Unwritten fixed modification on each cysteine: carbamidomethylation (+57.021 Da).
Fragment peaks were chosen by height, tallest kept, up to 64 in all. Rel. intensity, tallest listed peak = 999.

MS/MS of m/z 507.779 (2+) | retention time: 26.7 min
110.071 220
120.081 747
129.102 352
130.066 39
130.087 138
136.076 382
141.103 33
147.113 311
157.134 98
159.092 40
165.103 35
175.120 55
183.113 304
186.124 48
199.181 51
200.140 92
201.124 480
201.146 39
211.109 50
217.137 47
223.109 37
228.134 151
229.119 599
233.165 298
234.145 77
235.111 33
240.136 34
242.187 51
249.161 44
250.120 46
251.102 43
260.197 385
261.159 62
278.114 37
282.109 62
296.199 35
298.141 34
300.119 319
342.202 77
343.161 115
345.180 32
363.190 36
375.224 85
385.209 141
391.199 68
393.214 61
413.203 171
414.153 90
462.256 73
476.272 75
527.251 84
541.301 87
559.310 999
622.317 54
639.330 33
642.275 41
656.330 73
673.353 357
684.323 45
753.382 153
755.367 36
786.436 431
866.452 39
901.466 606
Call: IDLNPSDIK, very strong
Theoretical neutral mass: 1013.5393 Da; Intensity explained: 63%; Bond coverage: 8 of 8; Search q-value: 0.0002; Precursor neutral mass: 1013.543 Da; Residues whose order the peaks leave open: none
Annotation:
559.310: y(5)
901.466: y(8)
229.119: b(2)
201.124: a(2)
786.436: y(7)
260.197: y(2)
673.353: y(6)
129.102: y(1)-H2O
300.119: PSD internal
147.113: y(1)
413.203: PSDI internal
228.134: LN internal
385.209: y(7)-NH3 2+
130.087: y(1)-NH3
343.161: DLN internal
200.140: LN-CO internal
541.301: y(5)-H2O
375.224: y(3)
342.202: b(3)
462.256: y(4)
656.330: y(6)-NH3
282.109: PSD-H2O internal
622.317: b(6)-H2O
242.187: y(2)-H2O
211.109: b(2)-H2O

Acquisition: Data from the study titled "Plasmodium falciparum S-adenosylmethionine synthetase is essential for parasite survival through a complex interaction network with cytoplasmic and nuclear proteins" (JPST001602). Recorded for this sample: organism: Plasmodium falciparum; strain: NF54; extract: streptavidin pull-down of biotinylated proteins; method: nanoLC-MS/MS Orbitrap Exploris 480 DDA positive mode. Cleaved with trypsin. For these spectra the fragmentation method was HCD.